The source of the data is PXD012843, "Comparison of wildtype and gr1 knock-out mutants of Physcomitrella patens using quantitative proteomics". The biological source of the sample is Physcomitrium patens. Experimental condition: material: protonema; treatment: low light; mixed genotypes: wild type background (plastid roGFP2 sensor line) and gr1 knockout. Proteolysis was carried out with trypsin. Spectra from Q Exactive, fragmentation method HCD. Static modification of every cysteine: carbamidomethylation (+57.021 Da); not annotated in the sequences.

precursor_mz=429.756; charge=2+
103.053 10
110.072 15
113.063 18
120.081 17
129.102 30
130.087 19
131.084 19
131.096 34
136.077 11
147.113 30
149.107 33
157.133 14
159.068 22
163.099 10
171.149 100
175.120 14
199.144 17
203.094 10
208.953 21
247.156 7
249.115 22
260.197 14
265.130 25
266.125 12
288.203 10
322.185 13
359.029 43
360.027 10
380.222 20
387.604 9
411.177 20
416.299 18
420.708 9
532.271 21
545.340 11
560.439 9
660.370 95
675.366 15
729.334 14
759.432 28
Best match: VVDELRK [0.98]
Mods: none
Chemical formula: C37H67N11O12
Theoretical neutral mass: 857.4971 Da
Order not shown by the fragments: L5-R6
Labelled peaks:
103.053 10 n/a
110.072 15 n/a
113.063 18 n/a
120.081 17 n/a
129.102 30 y1-H2O
130.087 19 y1-NH3
131.084 19 n/a
131.096 34 n/a
136.077 11 n/a
147.113 30 y1
149.107 33 n/a
157.133 14 n/a
159.068 22 n/a
163.099 10 n/a
171.149 100 a2
175.120 14 n/a
199.144 17 b2
203.094 10 n/a
208.953 21 n/a
247.156 7 n/a
249.115 22 n/a
260.197 14 n/a
265.130 25 n/a
266.125 12 n/a
288.203 10 n/a
322.185 13 n/a
359.029 43 n/a
360.027 10 n/a
380.222 20 y6^2
387.604 9 n/a
411.177 20 n/a
416.299 18 y3
420.708 9 n/a
532.271 21 n/a
545.340 11 y4
560.439 9 n/a
660.370 95 y5
675.366 15 n/a
729.334 14 n/a
759.432 28 y6